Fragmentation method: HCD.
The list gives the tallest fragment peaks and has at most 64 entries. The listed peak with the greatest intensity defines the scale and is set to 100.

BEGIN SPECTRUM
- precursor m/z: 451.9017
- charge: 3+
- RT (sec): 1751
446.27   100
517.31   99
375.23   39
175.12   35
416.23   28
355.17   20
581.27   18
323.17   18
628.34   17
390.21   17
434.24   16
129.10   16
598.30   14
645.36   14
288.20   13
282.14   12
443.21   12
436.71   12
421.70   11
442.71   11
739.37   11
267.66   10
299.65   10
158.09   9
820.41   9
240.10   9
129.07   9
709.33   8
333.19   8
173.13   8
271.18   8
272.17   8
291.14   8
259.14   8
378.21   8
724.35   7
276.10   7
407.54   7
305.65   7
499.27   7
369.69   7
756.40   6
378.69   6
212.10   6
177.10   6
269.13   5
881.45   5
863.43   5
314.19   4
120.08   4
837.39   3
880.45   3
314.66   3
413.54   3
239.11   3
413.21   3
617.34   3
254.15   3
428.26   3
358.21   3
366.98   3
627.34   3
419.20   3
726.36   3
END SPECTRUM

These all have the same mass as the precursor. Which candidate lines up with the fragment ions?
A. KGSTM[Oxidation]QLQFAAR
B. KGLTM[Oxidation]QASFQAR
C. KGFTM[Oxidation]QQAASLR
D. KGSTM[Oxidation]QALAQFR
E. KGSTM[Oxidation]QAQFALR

C, i.e. KGFTM[Oxidation]QQAASLR. Matched b and y ions per candidate: 1 for A, 1 for B, 14 for C, 1 for D and 2 for E.

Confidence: firm
Peak annotations:
  175.12 y1
  288.20 y2
  375.23 y3
  446.27 y4
  517.31 y5
  645.36 y6
  333.19 b3
  434.24 b4
  581.27 b5
  291.14 b5 2+
  709.33 b6
  355.17 b6 2+
  837.39 b7
  419.20 b7 2+
  158.09 y1-NH3
  271.18 y2-NH3
  358.21 y3-NH3
  428.26 y4-H2O
  628.34 y6-NH3
  314.19 y6-H2O 2+
  756.40 y7-NH3
  378.21 y7-H2O 2+
  416.23 b4-H2O
  282.14 b5-H2O 2+
  276.10 internal M[Oxidation]Q
  120.08 Imm-F